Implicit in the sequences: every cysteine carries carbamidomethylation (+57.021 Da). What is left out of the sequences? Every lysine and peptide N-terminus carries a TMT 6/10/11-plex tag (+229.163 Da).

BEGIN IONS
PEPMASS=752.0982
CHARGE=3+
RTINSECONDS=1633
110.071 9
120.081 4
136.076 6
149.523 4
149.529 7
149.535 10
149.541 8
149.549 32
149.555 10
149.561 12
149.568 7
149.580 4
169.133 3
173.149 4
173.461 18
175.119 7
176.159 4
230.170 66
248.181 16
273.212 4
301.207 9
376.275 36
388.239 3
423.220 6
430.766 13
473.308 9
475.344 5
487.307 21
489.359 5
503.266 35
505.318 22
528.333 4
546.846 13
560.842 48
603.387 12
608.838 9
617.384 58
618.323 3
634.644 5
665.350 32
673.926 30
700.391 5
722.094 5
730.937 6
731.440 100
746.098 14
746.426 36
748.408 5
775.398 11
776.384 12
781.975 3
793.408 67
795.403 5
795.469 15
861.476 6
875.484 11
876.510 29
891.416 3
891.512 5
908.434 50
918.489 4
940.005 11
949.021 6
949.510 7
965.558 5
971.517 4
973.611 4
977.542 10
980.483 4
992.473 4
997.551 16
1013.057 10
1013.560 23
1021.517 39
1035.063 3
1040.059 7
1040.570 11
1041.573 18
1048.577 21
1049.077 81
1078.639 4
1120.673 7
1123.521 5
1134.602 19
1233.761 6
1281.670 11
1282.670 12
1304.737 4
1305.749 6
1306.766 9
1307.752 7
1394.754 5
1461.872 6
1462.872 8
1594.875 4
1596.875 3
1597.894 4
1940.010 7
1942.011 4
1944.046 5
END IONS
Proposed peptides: {"ASDKLFLLDQCEK": "confident, 99%"}
Formula: C92[13C]12H171N20[15N]3O29S; Calculated mass: 2253.2647 Da; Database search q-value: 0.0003; From protein: Coiled-coil domain-containing protein 81 (CCDC81, Q6ZN84); Location: 607-619; Protein's organism: Homo sapiens; Measured neutral mass: 2253.273 Da
Labelled peaks:
* 120.081 = immonium F
* 230.170 = tag ion
* 273.212 = a1
* 301.207 = b1
* 376.275 = y1
* 388.239 = b2
* 430.766 = b4++
* 487.307 = b5++
* 503.266 = b3
* 505.318 = y2
* 560.842 = b6++
* 617.384 = b7++
* 665.350 = y3
* 673.926 = b8++
* 731.440 = b9++
* 746.098 = precursor-H2O+++
* 746.426 = precursor-NH3+++
* 775.398 = y4-H2O
* 776.384 = y4-NH3
* 793.408 = y4
* 795.469 = b10++
* 875.484 = b11++
* 876.510 = y10++
* 891.416 = y5-NH3
* 908.434 = y5
* 940.005 = b12++
* 973.611 = b5
* 977.542 = y12++
* 1021.517 = y6
* 1120.673 = b6
* 1134.602 = y7
* 1233.761 = b7
* 1281.670 = y8
* 1282.670 = y8 M+1
* 1394.754 = y9
* 1461.872 = b9
* 1462.872 = b9 M+1

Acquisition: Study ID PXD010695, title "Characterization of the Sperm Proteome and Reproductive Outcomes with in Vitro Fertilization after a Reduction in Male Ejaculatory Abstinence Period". Organism: Homo sapiens. Proteolysis was carried out with trypsin. Mass spectrometer: Orbitrap Fusion. Fragmentation method: HCD.